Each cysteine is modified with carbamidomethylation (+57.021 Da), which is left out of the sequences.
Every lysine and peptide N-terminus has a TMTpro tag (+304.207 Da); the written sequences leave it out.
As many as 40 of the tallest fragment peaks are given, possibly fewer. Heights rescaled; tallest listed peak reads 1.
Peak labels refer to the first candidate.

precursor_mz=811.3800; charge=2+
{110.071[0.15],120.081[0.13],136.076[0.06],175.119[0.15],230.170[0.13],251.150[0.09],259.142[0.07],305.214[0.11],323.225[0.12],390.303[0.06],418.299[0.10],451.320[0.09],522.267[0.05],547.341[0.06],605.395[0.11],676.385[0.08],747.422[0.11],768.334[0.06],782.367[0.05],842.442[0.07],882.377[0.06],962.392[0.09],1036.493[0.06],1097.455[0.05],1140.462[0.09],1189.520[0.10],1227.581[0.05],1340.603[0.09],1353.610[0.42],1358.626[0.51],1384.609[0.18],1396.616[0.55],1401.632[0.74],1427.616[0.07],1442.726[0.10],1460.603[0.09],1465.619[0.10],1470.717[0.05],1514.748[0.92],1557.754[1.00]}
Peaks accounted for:
- 175.119: y1
- 305.214: tag ion
- 747.422: b4
- 418.299: b1
- 1140.462: y9-CH4SO
- 676.385: b3
- 259.142: y2-NH3
- 882.377: y7-CH4SO
- 1036.493: b6
- 136.076: imm Y
- 547.341: b2
- 390.303: a1
- 522.267: y4-CH4SO
Peptide: IEEACEM[+15.9949]YTR
Assignment confidence: 90%
Not ruled out: -
Modifications: oxidation on M7 | Monoisotopic mass: 1620.7448 Da | Precursor error: +0.4 ppm | Share of listed intensity explained: 15% | Bond coverage: 6 of 9 | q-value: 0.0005 | Neutral mass: 1620.745 Da

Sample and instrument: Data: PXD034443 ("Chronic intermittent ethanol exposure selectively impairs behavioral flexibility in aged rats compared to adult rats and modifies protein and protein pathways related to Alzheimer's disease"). The origin of the sample is Rattus norvegicus. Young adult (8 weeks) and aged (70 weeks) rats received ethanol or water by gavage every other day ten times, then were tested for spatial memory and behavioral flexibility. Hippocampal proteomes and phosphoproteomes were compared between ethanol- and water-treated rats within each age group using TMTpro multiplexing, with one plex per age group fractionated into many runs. The sample: material: hippocampus; time: young adult (8 weeks old at start); tmt mix: ethanol gavage and water gavage rats; fraction: 12. Proteins were proteolysed with trypsin. Instrument = Q Exactive HF.